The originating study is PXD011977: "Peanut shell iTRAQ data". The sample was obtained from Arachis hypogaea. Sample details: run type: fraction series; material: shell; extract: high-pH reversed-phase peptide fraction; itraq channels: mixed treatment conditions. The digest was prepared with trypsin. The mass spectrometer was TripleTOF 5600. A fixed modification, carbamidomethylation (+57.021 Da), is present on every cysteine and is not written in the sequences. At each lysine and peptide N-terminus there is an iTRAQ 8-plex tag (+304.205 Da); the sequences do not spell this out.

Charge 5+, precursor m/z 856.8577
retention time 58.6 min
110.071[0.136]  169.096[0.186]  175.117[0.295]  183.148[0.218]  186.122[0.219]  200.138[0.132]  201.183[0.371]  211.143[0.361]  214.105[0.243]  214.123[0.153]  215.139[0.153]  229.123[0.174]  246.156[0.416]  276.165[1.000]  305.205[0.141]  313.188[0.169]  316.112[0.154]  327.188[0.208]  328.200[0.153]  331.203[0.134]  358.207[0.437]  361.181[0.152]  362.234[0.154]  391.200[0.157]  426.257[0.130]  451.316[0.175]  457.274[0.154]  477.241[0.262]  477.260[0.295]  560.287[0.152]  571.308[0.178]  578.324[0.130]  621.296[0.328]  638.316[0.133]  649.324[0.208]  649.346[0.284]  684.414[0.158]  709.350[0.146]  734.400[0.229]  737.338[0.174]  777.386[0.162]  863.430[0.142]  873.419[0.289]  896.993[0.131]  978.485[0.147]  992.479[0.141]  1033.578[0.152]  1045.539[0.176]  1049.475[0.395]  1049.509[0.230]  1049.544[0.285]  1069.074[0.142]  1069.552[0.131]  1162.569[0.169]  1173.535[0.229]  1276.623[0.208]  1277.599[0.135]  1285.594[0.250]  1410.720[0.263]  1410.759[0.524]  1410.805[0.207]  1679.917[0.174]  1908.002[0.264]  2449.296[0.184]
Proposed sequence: GDTAQGGSKPATLDTGAVVNVPLFVNIGEEIMVDTR
Confidence in the match: near certain
Elemental formula: C172[13C]14H307N49[15N]2O61S
Precursor mass error: -2.3 ppm
Share of listed intensity explained: 42%
Bond coverage: 20 of 35
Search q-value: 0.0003
Order not fixed by the main ion series: T3-A4, Q5-S8, P10-T12, T15-A17, V18-N20, V21-V25, M32-V33
Identified fragments:
y1+	175.117
y2+	276.165
y3+	391.200
y5+	621.296
y6+	734.400
y7+	863.430
y8+	992.479
y9+	1049.509
y10+	1162.569
y11+	1276.623
b1+	362.234
b2+	477.260
b4+	649.346
b8+	978.485
b9+	1410.759
b12+	1679.917
b13++	896.993
b14+	1908.002
b17++	1069.074
b20+	2449.296
b3-H2O+	560.287
b7-H2O+	873.419
int. VVN	313.188
int. GEE	316.112